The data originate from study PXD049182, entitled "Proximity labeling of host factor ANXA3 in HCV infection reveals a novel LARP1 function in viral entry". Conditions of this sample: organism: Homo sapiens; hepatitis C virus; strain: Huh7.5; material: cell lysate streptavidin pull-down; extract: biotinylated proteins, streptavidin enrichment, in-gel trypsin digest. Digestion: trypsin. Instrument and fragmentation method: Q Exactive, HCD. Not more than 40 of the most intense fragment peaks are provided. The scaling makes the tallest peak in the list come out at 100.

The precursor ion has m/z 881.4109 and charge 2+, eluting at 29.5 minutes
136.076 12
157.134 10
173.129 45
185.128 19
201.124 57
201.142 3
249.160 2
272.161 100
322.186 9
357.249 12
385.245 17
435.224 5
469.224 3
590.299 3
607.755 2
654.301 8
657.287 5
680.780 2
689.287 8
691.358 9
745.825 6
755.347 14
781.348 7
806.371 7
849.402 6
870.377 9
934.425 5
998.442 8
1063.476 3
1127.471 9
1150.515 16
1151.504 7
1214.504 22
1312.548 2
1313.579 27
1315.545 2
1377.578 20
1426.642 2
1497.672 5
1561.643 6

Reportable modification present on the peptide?
Yes: oxidation on M13 and a heavy SILAC label on R15.

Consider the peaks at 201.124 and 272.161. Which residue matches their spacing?
The residue matching the gap of 71.037 is alanine (A), residue mass 71.037.

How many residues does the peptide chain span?
Residues: 15.

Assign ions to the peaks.
185.128 -> y1+ +R[Label:13C(6)15N(4)], 322.186 -> y2+ +H, 469.224 -> y3+ +M[Oxidation], 654.301 -> y5+ +GQ, 755.347 -> y6+ +T, 870.377 -> y7+ +D, 998.442 -> y8+ +Q, 1127.471 -> y9+ +E, 1214.504 -> y10+ +S, 607.755 -> y10++, 1377.578 -> y11+ +Y, 689.287 -> y11++, 745.825 -> y12++ +I, 781.348 -> y13++ +A, 201.124 -> b2+ +TV, 272.161 -> b3+ +A, 385.245 -> b4+ +I, 1063.476 -> y9-CH4SO+, 1150.515 -> y10-CH4SO+, 1313.579 -> y11-CH4SO+, 657.287 -> y11-CH4SO++, 680.780 -> y11-NH3++, 173.129 -> a2+, 357.249 -> a4+, 435.224 -> internal-AIYS, 136.076 -> Y immonium

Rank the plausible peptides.
TVAIYSEQDTGQM[Oxidation]HR[Label:13C(6)15N(4)], probability 99%